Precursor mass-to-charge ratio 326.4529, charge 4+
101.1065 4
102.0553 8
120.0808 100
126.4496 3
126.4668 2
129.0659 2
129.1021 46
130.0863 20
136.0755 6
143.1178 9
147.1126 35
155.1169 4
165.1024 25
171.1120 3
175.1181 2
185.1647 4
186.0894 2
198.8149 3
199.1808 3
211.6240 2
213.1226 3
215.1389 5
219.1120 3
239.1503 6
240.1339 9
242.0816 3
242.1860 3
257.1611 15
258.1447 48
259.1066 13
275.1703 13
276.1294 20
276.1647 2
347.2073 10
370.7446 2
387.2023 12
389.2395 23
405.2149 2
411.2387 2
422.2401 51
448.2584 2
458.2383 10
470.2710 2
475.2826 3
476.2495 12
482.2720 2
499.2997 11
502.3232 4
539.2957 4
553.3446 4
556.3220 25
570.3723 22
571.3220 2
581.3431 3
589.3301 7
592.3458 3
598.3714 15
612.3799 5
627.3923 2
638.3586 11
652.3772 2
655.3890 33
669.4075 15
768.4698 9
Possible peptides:
  KKGNAVLGIFQK (confidence 99%)
Monoisotopic mass: 1301.7820 Da
Mass error: +0.4 ppm
Matched intensity: 56%
Bonds covered: 8 of 11
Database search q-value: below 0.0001
Source protein: Fatty acid synthase subunit alpha (SMACR_00841, A0A8S8ZM27)
Organism: Sordaria macrospora
Neutral mass: 1301.782 Da
Residues the ladder does not order: G3-A5
Explained peaks: {"120.0808": "imm F", "422.2401": "y3+", "258.1447": "y2-NH3+", "129.1021": "b2++", "147.1126": "y1+", "570.3723": "a6+", "130.0863": "y1-NH3+", "598.3714": "b6+", "257.1611": "y2-H2O+", "275.1703": "y2+", "499.2997": "b5+", "768.4698": "b8+", "143.1178": "internal AV-CO", "101.1065": "a1+", "581.3431": "b6-NH3+", "592.3458": "y5+", "171.1120": "internal AV", "411.2387": "b4-NH3+", "405.2149": "y3-NH3+", "186.0894": "internal NA", "211.6240": "y3++", "482.2720": "b5-NH3+"}

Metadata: Source organism: Sordaria macrospora. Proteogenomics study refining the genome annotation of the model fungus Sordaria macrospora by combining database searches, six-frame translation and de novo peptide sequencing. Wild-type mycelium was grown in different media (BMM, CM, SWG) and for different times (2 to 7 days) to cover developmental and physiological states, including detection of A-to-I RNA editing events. Cleaved with trypsin.